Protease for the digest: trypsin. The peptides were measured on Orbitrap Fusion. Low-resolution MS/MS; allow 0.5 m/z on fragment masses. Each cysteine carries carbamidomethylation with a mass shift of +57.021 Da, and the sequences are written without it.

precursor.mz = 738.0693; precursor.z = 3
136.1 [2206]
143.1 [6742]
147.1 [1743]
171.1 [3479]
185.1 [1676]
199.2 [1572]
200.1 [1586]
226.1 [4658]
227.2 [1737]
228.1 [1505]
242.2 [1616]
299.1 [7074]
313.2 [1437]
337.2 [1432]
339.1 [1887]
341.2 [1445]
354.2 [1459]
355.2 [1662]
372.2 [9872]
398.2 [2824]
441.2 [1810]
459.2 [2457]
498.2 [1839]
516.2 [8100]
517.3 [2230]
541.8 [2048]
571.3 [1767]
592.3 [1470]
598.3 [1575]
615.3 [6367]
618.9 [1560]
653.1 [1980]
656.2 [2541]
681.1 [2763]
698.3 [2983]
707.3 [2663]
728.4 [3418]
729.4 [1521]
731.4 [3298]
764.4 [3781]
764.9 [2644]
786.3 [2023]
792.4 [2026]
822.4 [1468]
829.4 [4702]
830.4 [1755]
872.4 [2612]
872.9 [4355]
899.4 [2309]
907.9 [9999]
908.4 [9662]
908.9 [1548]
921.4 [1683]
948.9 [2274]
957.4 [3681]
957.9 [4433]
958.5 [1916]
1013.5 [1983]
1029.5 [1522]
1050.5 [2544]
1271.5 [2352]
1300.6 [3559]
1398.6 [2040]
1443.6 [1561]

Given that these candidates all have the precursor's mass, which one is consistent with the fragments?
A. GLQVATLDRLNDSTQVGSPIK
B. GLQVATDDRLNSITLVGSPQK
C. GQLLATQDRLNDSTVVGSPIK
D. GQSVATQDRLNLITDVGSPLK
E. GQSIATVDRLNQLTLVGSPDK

Answer B: GLQVATDDRLNSITLVGSPQK. In terms of matched b and y ions, the counts are 13 for A, 19 for B, 5 for C, 3 for D and 1 for E.

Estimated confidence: 99%
Annotation:
143.1 a2
147.1 y1
171.1 b2
299.1 b3
354.2 y3-H2O
355.2 y3-NH3
372.2 y3
398.2 b4
441.2 y4-H2O or a5
459.2 y4
498.2 y5-H2O
516.2 y5
517.3 y5+i
592.3 b11²⁺
598.3 y6-NH3
615.3 y6
707.3 y13²⁺
728.4 y7
729.4 y7+i
764.4 y14²⁺
822.4 y15²⁺
829.4 y8
830.4 y8+i
872.9 y16²⁺
907.9 y17²⁺
921.4 b18²⁺
957.9 y18²⁺
1029.5 y10